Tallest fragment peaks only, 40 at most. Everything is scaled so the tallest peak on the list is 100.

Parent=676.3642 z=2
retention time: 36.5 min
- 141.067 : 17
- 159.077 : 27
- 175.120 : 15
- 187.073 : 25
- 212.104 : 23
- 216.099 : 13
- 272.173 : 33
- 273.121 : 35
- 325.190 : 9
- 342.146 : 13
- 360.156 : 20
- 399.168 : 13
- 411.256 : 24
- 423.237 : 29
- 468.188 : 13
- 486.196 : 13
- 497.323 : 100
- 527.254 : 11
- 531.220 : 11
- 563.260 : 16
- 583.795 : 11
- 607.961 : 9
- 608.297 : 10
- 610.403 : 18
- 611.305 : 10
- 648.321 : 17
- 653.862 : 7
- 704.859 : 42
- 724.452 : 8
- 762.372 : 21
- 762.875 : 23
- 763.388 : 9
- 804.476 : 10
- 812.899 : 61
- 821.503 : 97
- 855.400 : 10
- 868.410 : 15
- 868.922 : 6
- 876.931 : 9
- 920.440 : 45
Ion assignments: 497.32: y4, 821.50: y7, 273.12: TGN internal, 272.17: y2, 159.08: TG internal, 411.26: y7^2, 212.10: NP internal, 360.16: b3, 610.40: y5, 141.07: TG-18 internal, 175.12: y1, 342.15: b3-18, 399.17: b4-18, 531.22: b5, 804.48: y7-17, 855.40: b8, 325.19: PNI internal, 724.45: y6
Best hit: [Gln->pyro-Glu]-QFTGNPNIPKPR (confidence 99%)
Mods: cyclisation to pyroglutamate on the N-terminus
Formula: C61H94N18O17
Mass error: +7.0 ppm
Bond coverage: 7 of 11
Protein match: Spermine oxidase (SMOX, Q9NWM0)
Species: Homo sapiens

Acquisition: Origin (species): Homo sapiens. The sample was digested using trypsin. Which fragmentation method? HCD.